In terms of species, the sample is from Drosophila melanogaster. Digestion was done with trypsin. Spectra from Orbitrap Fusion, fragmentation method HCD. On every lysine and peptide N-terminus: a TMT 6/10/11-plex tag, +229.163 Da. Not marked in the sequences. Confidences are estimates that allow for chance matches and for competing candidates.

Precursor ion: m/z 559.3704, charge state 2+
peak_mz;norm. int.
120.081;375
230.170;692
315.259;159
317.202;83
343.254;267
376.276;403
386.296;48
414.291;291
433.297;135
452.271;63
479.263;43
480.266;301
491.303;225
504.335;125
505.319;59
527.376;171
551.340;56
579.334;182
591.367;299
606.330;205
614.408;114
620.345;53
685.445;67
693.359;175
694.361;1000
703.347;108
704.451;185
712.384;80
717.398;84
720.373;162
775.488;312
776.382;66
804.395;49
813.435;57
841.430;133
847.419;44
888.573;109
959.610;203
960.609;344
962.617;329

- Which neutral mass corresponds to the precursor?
  1116.726 Da, where the mass equals 2 times (m/z − 1.00728).

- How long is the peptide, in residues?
  Residue count: 7.

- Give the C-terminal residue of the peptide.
  The residue is lysine (K).

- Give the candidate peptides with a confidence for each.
  1) LALSAGK 99%

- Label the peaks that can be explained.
  230.170  intact tag
315.259  a1
343.254  b1
376.276  y1
386.296  a2
414.291  b2
433.297  y2
504.335  y3
527.376  b3
591.367  y4
614.408  b4
685.445  b5
704.451  y5
775.488  y6
Probable co-eluting peptide: M(+15.99)NGLDAIPDEK (3+, m/z 559.64): y2 505.319, y3 620.345, y4 717.398, b5 776.382, b6 847.419